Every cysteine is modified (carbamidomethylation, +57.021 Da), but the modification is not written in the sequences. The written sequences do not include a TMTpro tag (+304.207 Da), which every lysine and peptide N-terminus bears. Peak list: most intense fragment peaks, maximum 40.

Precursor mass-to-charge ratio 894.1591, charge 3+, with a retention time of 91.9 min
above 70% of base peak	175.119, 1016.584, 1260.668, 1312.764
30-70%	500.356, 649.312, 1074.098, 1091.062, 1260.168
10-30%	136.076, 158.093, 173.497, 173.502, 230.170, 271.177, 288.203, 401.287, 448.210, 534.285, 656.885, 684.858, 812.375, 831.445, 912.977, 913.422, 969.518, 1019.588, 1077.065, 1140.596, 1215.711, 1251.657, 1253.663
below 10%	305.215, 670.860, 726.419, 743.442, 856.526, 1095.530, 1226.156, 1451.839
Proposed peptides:
* NDDYTLSVRPPVYLNEVILR (almost certain)
Modified residues: only the fixed ones; Elemental formula: C115[13C]7H195N29[15N]2O36; Calculated mass: 2679.4557 Da; Precursor mass error: -0.1 ppm; Cleavages seen: 13 of 19; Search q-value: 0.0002; From protein: Glutamate receptor ionotropic, delta-2 (Grid2, Q63226); Position in protein: 139-158; Order not shown by the fragments: N1-D2, L6-R9, P11-V12, N15-E16
Fragment assignments: 175.12 is y1 | 288.20 is y2 | 401.29 is y3 | 500.36 is y4 | 743.44 is y6 | 856.53 is y7 | 1019.59 is y8 | 1215.71 is y10 | 1312.76 is y11 | 656.89 is y11++ | 1016.58 is y17++ | 1074.10 is y18++ | 534.29 is b2 | 649.31 is b3 | 812.38 is b4 | 913.42 is b5 | 684.86 is b9++ | 831.45 is b12++ | 912.98 is b13++ | 969.52 is b14++ | 1091.06 is b16++ | 1140.60 is b17++ | 158.09 is y1-NH3 | 271.18 is y2-NH3 | 726.42 is y6-NH3 | 1451.84 is y12-NH3 | 1095.53 is b7-H2O | 136.08 is imm(Y) | 305.22 is intact tag

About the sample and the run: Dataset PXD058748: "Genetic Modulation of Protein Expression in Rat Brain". The sample was obtained from Rattus norvegicus. Sample conditions: material: whole brain. Protease for the digest: trypsin. The instrument was Orbitrap Fusion, and the fragmentation method was HCD.